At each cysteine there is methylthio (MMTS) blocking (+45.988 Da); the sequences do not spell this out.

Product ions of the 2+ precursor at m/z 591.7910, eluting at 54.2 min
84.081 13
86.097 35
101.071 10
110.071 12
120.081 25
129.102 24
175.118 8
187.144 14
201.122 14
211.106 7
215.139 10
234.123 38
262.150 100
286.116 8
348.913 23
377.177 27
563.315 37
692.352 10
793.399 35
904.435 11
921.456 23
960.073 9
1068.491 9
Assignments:
y1 +R: 175.118
y2 +S: 262.150
y6: 692.352
y7 +T: 793.399
y8 +Q: 921.456
y8-NH3: 904.435
a2: 234.123
int. IS: 201.122
int. FQT: 377.177
imm L/I: 86.097
imm Q: 101.071
imm F: 120.081
First choice: NFQTTSEISR
How sure: 99%
Molecular formula: C49H79N15O19
Explained intensity: 67%
Cleavages seen: 5 of 9
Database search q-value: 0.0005
Neutral mass: 1181.567 Da
Order not fixed by the main ion series: N1-F2, T5-I8

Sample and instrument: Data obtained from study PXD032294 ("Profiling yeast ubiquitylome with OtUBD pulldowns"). Organism(s): Saccharomyces cerevisiae. Digestion was done with trypsin. The data come from Q Exactive.